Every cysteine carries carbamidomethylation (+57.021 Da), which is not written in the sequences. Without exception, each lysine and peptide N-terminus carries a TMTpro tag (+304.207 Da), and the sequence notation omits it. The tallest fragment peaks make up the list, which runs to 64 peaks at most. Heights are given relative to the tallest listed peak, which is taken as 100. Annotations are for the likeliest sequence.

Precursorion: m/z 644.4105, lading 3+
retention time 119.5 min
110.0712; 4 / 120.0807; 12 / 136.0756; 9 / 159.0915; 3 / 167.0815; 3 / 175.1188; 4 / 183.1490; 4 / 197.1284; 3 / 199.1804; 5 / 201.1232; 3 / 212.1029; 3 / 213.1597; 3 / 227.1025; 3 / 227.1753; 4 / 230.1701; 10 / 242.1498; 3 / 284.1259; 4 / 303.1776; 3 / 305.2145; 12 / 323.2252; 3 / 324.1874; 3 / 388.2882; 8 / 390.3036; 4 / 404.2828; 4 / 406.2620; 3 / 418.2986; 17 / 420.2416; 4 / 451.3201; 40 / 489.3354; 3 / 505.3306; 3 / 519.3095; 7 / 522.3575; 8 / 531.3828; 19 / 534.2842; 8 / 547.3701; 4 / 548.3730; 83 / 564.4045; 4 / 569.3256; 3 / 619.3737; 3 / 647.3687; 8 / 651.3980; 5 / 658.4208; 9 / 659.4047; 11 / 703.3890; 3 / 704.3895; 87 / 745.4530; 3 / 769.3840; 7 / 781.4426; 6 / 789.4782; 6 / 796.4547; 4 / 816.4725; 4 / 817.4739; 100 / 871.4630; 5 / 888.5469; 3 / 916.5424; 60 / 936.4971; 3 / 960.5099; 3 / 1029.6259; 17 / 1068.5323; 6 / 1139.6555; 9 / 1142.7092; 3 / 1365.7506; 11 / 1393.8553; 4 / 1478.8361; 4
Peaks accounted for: 817.4739 b5+ | 704.3895 b4+ | 548.3730 y2+ | 916.5424 b6+ | 451.3201 y1+ | 1029.6259 b7+ | 305.2145 whole tag | 659.4047 y3-NH3+ | 658.4208 y3-H2O+ | 534.2842 b2+ | 647.3687 b3+ | 789.4782 a5+ | 199.1804 LL-CO internal | 227.1753 LL internal | 420.2416 b1+ | 888.5469 a6+ | 619.3737 a3+ | 242.1498 LQ internal | 1142.7092 b8+ | 213.1597 LV internal
Match: DNIGLVLLLQPK
Est. probability: 0.99
Modifications: only the fixed ones | Chemical formula: C77[13C]14H157N17[15N]4O23 | Calculated mass: 1930.2112 Da | Precursor error: -0.8 ppm | Intensity explained: 67% | Taxon: Mus musculus

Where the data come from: Sample species: Mus musculus. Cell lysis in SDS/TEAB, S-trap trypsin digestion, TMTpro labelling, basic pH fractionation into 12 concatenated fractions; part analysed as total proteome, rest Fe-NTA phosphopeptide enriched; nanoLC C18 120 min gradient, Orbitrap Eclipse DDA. Recorded for this sample: material: chondrocytes; extract: total protein (unenriched); fraction: 08. Digestion: trypsin.